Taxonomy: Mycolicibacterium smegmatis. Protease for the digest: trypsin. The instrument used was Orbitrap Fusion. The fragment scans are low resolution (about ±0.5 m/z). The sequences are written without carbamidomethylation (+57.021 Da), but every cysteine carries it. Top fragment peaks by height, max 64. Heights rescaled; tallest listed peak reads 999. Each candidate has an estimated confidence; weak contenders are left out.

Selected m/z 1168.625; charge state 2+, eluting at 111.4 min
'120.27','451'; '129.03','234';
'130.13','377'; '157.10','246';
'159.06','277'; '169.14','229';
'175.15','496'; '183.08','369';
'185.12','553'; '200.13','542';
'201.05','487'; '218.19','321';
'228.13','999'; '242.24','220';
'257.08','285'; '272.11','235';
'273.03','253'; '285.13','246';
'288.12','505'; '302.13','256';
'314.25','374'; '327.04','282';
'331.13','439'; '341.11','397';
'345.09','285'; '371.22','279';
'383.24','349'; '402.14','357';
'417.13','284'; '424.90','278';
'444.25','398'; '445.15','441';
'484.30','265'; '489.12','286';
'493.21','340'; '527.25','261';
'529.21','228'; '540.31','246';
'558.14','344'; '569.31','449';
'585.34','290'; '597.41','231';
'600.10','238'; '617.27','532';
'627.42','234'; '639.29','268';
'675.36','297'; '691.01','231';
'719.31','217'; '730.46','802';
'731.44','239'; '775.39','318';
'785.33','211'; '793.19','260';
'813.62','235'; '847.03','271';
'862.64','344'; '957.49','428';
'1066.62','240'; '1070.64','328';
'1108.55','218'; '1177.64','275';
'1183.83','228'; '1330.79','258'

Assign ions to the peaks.
y1 +R = 175.15; y3 +VA = 345.09; y4 +G = 402.14; y6 +QS = 617.27; y7 +I = 730.46; y9 +NL = 957.49; y10 +L = 1070.64; y11 +L = 1183.83; y12 +F = 1330.79; y16++ = 847.03; b2 +AL = 185.12; b3 +E = 314.25; b5 +LG = 484.30; y2-H2O = 228.13; b8-NH3 = 785.33; a2 or y1-H2O = 157.10; immonium F = 120.27; y7 13C = 731.44

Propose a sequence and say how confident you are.
1) ALELGCGTGFFLLNLIQSGVAR, 99%